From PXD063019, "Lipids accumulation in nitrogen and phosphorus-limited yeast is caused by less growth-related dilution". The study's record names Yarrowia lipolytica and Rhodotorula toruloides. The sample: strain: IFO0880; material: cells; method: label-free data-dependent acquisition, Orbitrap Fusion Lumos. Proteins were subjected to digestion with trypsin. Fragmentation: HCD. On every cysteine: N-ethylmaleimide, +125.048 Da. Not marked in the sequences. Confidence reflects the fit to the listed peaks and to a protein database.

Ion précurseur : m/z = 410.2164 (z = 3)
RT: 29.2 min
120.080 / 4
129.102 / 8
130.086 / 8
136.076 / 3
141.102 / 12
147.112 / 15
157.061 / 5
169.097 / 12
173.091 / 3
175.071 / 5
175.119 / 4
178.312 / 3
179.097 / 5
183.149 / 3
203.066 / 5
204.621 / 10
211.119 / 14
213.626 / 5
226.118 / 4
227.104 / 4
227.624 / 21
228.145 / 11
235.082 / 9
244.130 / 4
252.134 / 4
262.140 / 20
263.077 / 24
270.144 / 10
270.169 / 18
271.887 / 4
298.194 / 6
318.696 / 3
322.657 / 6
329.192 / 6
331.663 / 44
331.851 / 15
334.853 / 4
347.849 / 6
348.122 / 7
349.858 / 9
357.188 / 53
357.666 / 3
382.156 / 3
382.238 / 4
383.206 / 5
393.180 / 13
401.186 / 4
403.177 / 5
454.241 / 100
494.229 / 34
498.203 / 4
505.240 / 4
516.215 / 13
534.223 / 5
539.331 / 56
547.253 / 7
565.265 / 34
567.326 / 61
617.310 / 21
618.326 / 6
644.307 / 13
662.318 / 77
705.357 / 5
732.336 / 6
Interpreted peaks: y1 147.112 | y2 262.140 | y3 393.180 | y4 494.229 | y5 565.265 | y6 662.318 | y6²⁺ 331.663 | b2 228.145 | b3 357.188 | b3²⁺ 179.097 | b4 454.241 | b4²⁺ 227.624 | b5 567.326 | y1-H2O 129.102 | y1-NH3 130.086 | y2-H2O 244.130 | y5-H2O 547.253 | y6-H2O 644.307 | y6-H2O²⁺ 322.657 | b2-NH3 211.119 | a3 329.192 | a5 539.331 | int PA-CO 141.102 | int PA 169.097 | int AT 173.091 | int EP 227.104 | int PAT-H2O 252.134 | int PAT 270.144 | int TMD 348.122 | int REP 383.206 | int PATM 401.186 | int PATMD 516.215
Peptide: AREPLPATMDK, 99%
PTMs: none | Elemental formula: C52H89N15O17S | Error: -0.6 ppm | Matched intensity: 76% | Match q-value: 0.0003 | Taxon: Rhodotorula toruloides | Neutral mass: 1227.627 Da